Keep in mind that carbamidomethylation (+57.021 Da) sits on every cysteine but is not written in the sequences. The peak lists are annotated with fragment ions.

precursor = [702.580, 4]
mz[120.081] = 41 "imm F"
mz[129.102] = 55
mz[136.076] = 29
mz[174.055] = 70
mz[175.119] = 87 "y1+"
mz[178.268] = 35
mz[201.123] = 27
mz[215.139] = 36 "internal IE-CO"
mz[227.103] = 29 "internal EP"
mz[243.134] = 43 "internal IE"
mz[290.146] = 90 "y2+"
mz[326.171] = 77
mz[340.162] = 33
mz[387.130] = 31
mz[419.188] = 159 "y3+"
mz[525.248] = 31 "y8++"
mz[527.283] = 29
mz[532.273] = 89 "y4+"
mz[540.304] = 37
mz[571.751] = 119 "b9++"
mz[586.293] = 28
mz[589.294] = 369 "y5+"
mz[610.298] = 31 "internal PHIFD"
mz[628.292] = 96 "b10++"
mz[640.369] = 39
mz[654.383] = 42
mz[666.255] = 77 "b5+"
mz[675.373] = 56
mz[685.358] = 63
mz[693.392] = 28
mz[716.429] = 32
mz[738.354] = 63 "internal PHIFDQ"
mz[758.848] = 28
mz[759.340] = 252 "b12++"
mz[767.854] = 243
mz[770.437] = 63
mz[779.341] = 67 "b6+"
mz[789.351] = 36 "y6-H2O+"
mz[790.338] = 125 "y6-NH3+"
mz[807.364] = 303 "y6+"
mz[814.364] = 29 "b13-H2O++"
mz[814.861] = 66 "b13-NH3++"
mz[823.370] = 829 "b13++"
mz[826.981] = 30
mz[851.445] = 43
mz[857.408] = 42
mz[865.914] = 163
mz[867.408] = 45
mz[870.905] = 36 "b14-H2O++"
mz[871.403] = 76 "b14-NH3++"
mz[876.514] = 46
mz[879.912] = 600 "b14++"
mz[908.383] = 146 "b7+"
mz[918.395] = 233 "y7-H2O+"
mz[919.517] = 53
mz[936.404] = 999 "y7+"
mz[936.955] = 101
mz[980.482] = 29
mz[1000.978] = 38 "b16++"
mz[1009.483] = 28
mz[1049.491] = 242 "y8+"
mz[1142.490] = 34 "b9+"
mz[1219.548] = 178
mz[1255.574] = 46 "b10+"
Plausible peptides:
#1 KCFDDIEPHIFDQLIEW[Dioxidation]GLEDR (high, 90%)
Mods: dioxidation on W17 | Chemical formula: C125H183N31O41S | Share of listed intensity explained: 75% | Organism: Saccharomyces cerevisiae | Precursor neutral mass: 2806.291 Da | Order not shown by the fragments: K1-D5, P8-H9, F11-D12

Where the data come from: Sample source (organism): Saccharomyces cerevisiae. Purified proteins crosslinked with BS3 (or EDC/NHS), resolved by SDS-PAGE, bands reduced, alkylated, digested with GluC plus trypsin or trypsin only; EASY-Spray 50 cm C18 nanoLC, Orbitrap Fusion Lumos, high/high MS and MS2 in Orbitrap. Sample details: material: recombinant full-length Sgo1 with condensin holo-complex; treatment: BS3 crosslinking; extract: gel band, GluC then trypsin digest. For digestion, trypsin was used. MS/MS acquired on Orbitrap Fusion Lumos.